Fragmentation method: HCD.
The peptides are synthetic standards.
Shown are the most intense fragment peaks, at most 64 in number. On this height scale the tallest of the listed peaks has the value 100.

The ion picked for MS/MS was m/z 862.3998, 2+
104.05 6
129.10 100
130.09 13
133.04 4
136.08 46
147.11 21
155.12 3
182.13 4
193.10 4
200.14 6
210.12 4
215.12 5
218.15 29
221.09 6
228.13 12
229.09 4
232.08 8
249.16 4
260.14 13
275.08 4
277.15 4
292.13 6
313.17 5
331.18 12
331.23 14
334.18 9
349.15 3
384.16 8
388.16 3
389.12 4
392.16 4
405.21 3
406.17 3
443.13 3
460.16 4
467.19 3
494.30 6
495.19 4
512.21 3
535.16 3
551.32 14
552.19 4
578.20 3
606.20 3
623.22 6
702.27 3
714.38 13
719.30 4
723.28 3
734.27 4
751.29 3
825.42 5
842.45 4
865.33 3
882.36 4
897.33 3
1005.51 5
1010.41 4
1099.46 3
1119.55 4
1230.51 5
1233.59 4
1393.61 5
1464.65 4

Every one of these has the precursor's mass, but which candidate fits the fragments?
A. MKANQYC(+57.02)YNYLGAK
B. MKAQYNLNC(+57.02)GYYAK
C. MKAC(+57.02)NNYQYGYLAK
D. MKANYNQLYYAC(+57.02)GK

Answer: C
Ion types: b and y; matched: 7 for A, 6 for B, 18 for C and 5 for D.

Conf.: confident
Peak assignments: 104.05 imm M, 129.10 y1-18, 130.09 y1-17, 133.04 imm C(cam), 136.08 imm Y, 147.11 y1, 193.10 int YG-28, 200.14 y2-18, 218.15 y2, 221.09 int YG, 229.09 int NN, 232.08 int AC(+57.02), 249.16 int YL-28, 260.14 b2, 275.08 int C(+57.02)N, 277.15 int YL, 292.13 int YQ, 313.17 b3-18, 331.18 b3, 331.23 y3, 334.18 int GYL, 349.15 int QYG, 384.16 int YGY, 389.12 int C(+57.02)NN, 392.16 int NNY, 405.21 int GYLA, 406.17 int NYQ, 460.16 int AC(+57.02)NN, 494.30 y4, 512.21 int YQYG, 551.32 y5, 552.19 int C(+57.02)NNY, 702.27 b6-17, 714.38 y6, 719.30 b6, 825.42 y7-17, 842.45 y7, 865.33 b7-17, 882.36 b7, 1005.51 y8, 1010.41 b8, 1119.55 y9, 1230.51 b10, 1233.59 y10, 1393.61 y11, 1464.65 y12